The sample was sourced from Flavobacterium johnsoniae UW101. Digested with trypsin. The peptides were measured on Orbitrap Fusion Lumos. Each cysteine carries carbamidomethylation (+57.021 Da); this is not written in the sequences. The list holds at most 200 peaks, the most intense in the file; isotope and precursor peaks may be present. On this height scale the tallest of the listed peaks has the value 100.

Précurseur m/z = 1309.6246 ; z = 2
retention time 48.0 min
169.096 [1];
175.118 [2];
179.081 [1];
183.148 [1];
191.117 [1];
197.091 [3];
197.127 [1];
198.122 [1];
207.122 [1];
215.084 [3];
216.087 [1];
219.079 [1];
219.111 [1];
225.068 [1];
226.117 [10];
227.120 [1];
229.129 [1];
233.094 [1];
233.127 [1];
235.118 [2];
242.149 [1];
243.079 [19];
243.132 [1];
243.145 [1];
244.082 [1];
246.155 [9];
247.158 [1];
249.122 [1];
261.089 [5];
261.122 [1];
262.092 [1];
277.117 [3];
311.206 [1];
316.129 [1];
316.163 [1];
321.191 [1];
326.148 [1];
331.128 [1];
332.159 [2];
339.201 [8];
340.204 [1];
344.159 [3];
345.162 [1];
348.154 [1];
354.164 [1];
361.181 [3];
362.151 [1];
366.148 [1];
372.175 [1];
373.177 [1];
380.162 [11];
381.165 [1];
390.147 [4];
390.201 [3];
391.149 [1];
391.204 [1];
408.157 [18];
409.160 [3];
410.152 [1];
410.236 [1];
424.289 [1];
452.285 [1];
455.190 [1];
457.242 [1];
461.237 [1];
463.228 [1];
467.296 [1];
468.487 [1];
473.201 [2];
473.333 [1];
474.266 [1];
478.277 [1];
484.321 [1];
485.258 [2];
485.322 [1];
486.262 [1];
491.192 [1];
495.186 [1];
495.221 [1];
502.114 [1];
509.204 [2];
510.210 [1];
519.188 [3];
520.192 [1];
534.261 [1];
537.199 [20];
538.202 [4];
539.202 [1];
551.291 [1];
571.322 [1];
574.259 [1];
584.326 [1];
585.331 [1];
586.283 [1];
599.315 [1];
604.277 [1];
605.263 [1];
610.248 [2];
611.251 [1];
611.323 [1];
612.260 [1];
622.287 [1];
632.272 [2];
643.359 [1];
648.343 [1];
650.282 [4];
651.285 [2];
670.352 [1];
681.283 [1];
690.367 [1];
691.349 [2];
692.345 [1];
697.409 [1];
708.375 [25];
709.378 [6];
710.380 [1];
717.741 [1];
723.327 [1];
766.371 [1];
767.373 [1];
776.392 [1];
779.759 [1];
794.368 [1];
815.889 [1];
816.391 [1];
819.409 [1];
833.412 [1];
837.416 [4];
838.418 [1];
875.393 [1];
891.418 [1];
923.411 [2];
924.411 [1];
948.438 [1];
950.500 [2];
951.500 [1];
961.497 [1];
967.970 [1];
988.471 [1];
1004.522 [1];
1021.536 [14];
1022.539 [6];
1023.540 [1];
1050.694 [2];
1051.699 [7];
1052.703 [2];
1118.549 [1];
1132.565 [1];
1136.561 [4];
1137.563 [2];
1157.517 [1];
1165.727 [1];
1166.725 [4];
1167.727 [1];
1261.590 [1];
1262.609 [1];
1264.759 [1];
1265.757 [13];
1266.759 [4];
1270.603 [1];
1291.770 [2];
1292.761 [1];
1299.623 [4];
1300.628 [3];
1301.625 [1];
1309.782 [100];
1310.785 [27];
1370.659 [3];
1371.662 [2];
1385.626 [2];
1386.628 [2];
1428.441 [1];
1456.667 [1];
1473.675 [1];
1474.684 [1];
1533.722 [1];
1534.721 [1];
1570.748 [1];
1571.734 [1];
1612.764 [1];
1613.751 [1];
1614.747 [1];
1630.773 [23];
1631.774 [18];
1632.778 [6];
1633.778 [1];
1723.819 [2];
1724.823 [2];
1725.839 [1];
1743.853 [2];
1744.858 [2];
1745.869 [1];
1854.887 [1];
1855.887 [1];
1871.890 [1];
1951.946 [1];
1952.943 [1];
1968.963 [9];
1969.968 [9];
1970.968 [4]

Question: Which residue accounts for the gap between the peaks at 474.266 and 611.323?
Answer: Taking the difference yields 137.057, in agreement with histidine (H), residue mass 137.059.

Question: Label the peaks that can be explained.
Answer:
m/z 175.118: y1
m/z 246.155: y2
m/z 361.181: y3
m/z 474.266: y4
m/z 611.323: y5
m/z 708.375: y6
m/z 837.416: y7
m/z 950.500: y8
m/z 1021.536: y9
m/z 1136.561: y10
m/z 1299.623: y11
m/z 1370.659: y12
m/z 1533.722: y13
m/z 1630.773: y14
m/z 815.889: y14²⁺
m/z 1743.853: y15
m/z 1968.963: y17
m/z 261.089: b2
m/z 408.157: b3
m/z 537.199: b4
m/z 650.282: b5
m/z 875.393: b7
m/z 988.471: b8
m/z 229.129: y2-NH3
m/z 457.242: y4-NH3
m/z 690.367: y6-H2O
m/z 691.349: y6-NH3
m/z 819.409: y7-H2O
m/z 1118.549: y10-H2O
m/z 1612.764: y14-H2O
m/z 1613.751: y14-NH3
m/z 1854.887: y16-NH3
m/z 1951.946: y17-NH3
m/z 197.091: b2-CH4SO
m/z 243.079: b2-H2O
m/z 344.159: b3-CH4SO
m/z 390.147: b3-H2O
m/z 473.201: b4-CH4SO
m/z 519.188: b4-H2O
m/z 586.283: b5-CH4SO
m/z 632.272: b5-H2O
m/z 233.094: a2
m/z 380.162: a3
m/z 509.204: a4
m/z 622.287: a5
m/z 191.117: AF-CO internal
m/z 198.122: PQ-CO internal
m/z 207.122: PH-CO internal
m/z 219.111: AF internal
m/z 226.117: PQ internal
m/z 233.127: PY-CO internal
m/z 235.118: PH internal
m/z 242.149: QL internal
m/z 243.132: EL internal
m/z 249.122: FE-CO internal
m/z 261.122: PY internal
m/z 277.117: FE internal
m/z 332.159: PYA internal
m/z 339.201: LPQ internal
m/z 348.154: AFE internal
m/z 390.201: FEL internal
m/z 452.285: LPQL internal
m/z 461.237: AFEL internal
m/z 463.228: PHID internal
m/z 495.221: PYAY internal
m/z 534.261: PHIDA internal
m/z 599.315: PQLPY internal
m/z 610.248: PYAYD internal
m/z 670.352: PQLPYA internal
m/z 681.283: PYAYDA internal
m/z 227.120: PQ internal iso1
m/z 244.082: b2-H2O iso1
m/z 247.158: y2 iso1
m/z 262.092: b2 iso1
m/z 340.204: LPQ internal iso1
m/z 345.162: b3-CH4SO iso1
m/z 381.165: a3 iso1
m/z 391.149: b3-H2O iso1
m/z 391.204: FEL internal iso1
m/z 409.160: b3 iso1
m/z 510.210: a4 iso1
m/z 520.192: b4-H2O iso1
m/z 538.202: b4 iso1
m/z 539.202: b4 iso2
m/z 611.251: PYAYD internal iso1
m/z 651.285: b5 iso1
m/z 709.378: y6 iso1
m/z 710.380: y6 iso2
m/z 816.391: y14²⁺ iso1
m/z 838.418: y7 iso1
m/z 951.500: y8 iso1
m/z 1022.539: y9 iso1
m/z 1023.540: y9 iso2
m/z 1137.563: y10 iso1
m/z 1300.628: y11 iso1
m/z 1301.625: y11 iso2
m/z 1371.662: y12 iso1
m/z 1534.721: y13 iso1
m/z 1614.747: y14-NH3 iso1
m/z 1631.774: y14 iso1
m/z 1632.778: y14 iso2
m/z 1633.778: y14 iso3
m/z 1744.858: y15 iso1
m/z 1745.869: y15 iso2
m/z 1855.887: y16-NH3 iso1
m/z 1952.943: y17-NH3 iso1
m/z 1969.968: y17 iso1
m/z 1970.968: y17 iso2

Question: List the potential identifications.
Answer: {"(+42.01)-M(+15.99)AFELPQLPYAYDALEPHIDAR": 0.99}

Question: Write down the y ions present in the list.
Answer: y1, y2, y3, y4, y5, y6, y7, y8, y9, y10, y11, y12, y13, y14, y15 and y17.

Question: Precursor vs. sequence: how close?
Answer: m/z (calc) = 1309.6334; error = -6.7 ppm.

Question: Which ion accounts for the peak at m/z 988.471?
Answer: At m/z 988.471: b8, corresponding to the first 8 residues (MAFELPQL), charge 1+.